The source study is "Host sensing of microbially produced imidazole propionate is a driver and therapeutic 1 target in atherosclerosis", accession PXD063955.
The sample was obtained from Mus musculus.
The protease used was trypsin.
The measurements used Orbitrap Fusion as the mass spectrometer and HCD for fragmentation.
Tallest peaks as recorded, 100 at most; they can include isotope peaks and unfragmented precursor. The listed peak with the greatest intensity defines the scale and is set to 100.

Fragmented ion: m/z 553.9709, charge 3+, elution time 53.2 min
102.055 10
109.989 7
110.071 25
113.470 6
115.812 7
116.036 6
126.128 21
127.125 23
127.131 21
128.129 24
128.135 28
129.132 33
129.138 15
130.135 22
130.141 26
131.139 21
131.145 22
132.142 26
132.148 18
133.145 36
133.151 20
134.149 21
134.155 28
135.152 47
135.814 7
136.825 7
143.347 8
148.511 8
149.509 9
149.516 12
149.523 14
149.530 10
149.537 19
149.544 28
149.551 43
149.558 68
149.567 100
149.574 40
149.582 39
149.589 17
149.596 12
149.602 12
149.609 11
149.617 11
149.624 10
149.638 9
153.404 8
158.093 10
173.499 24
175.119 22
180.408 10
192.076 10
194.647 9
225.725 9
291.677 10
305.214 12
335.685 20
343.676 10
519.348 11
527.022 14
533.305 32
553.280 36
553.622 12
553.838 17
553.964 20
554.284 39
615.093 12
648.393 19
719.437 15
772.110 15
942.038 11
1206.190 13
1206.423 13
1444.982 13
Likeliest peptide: [TMTpro]-TIEAEAAHGTVTR, probability 85%; alternatively none of these, probability 15%
Modifications: a TMTpro tag on the N-terminus; Formula: C64[13C]7H119N19[15N]2O24; Monoisotopic mass: 1658.8912 Da; Error: -0.2 ppm; Share of listed intensity explained: 42%; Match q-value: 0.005; Protein match: Isocitrate dehydrogenase [NADP], mitochondrial (Idh2, P54071); Location: 341-353; Species: Mus musculus; Neutral mass: 1658.891 Da; Residues whose order the peaks leave open: T1-I2, A4-A7, G9-T12
Marked peaks: 135.152 (reporter); 133.145 (reporter); 129.132 (reporter); 533.305 (y(5)); 134.155 (reporter); 128.135 (reporter); 130.141 (reporter); 132.142 (reporter); 110.071 (immonium H); 128.129 (reporter); 127.125 (reporter); 175.119 (y(1)); 131.145 (reporter); 130.135 (reporter); 131.139 (reporter); 134.149 (reporter); 127.131 (reporter); 126.128 (reporter); 335.685 (y(6) 2+); 133.151 (reporter); 648.393 (b(3)); 132.148 (reporter); 129.138 (reporter); 305.214 (cleaved tag); 519.348 (b(2)); 102.055 (immonium E); 158.093 (y(1)-NH3)